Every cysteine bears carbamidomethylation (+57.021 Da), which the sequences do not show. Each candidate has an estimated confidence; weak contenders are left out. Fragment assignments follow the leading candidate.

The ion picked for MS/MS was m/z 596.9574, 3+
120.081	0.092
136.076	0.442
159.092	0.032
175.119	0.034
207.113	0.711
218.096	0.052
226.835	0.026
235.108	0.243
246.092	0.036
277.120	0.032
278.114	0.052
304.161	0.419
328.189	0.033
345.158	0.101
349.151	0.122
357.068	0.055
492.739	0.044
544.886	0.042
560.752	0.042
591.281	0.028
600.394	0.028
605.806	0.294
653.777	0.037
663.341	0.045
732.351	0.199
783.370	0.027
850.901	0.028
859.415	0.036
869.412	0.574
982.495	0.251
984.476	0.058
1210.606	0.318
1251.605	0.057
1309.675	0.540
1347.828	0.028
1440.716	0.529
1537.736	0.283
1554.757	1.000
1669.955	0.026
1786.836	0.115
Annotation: y1 +R = 175.119, y2 +E = 304.161, y6 = 732.351, y7 +H = 869.412, y8 +I = 982.495, y10 +DI = 1210.606, y10^2 = 605.806, y11 +V = 1309.675, y12 +M = 1440.716, y13 +N = 1554.757, y14^2 +Y = 859.415, b2 +AY = 235.108, b3 +N = 349.151, y13-NH3 = 1537.736, y14-NH3^2 = 850.901, a2 = 207.113, precursor-NH3^3 = 591.281, internal NM-CO = 218.096, internal NM = 246.092, internal YN = 278.114, internal VDI = 328.189, internal NMV = 345.158, imm(Y) = 136.076
Top candidate: AYNMVDIIHS[Formyl]VVDER (fairly high)
Molecular formula: C77H121N21O26S | Theoretical neutral mass: 1787.8512 Da | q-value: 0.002 | Organism: Homo sapiens

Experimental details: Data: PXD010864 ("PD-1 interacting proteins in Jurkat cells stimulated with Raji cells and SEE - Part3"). Sample species: Homo sapiens. Sample details: strain: Jurkat T cells with Raji B cells; material: cell lysate; extract: Strep-Tactin affinity purification of PD-1 complexes. The digestion used trypsin. Data acquired on Orbitrap Fusion Lumos. The peak lists were processed by MaxQuant, which moves fragments of known charge to their 1+ m/z.